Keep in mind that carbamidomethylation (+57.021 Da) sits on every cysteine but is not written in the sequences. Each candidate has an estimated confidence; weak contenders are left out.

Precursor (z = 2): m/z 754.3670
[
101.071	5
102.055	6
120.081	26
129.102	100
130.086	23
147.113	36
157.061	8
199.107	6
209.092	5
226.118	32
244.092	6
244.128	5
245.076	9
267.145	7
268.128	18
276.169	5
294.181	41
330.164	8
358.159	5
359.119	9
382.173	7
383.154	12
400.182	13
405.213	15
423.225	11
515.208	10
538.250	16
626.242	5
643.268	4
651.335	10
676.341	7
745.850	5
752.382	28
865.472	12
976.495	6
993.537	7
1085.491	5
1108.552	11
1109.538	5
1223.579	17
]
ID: [+42.0106]-NKDDQITLDEFK - 99%
Molecular formula: C65H102N16O25
Precursor error: -0.5 ppm
Share of listed intensity explained: 90%
Backbone bonds with an ion: 11 of 11
Taxon: Homo sapiens
Interpreted peaks: y1-H2O at 129.102, y2 at 294.181, y1 at 147.113, y6 at 752.382, imm. F at 120.081, y1-NH3 at 130.086, b2-NH3 at 268.128, y10 at 1223.579, y4 at 538.250, y3-H2O at 405.213, b3 at 400.182, y7 at 865.472, b3-NH3 at 383.154, y9 at 1108.552, y3 at 423.225, y5 at 651.335, b4 at 515.208, internal DE at 245.076, internal DDQ at 359.119, b1 at 157.061, internal TLD at 330.164, b2-H2O at 267.145, b3-H2O at 382.173, y11++ at 676.341, imm. E at 102.055, y8-NH3 at 976.495, internal DQ at 244.092, internal LDE at 358.159, internal KD at 244.128, prec-NH3++ at 745.850, b5-NH3 at 626.242, imm. Q at 101.071, y2-H2O at 276.169, b5 at 643.268

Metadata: The sample was taken from Homo sapiens. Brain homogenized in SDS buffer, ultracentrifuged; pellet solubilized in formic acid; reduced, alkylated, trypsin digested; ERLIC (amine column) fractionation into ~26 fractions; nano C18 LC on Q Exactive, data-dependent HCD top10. Digestion: trypsin. The peptide ions were fragmented by HCD.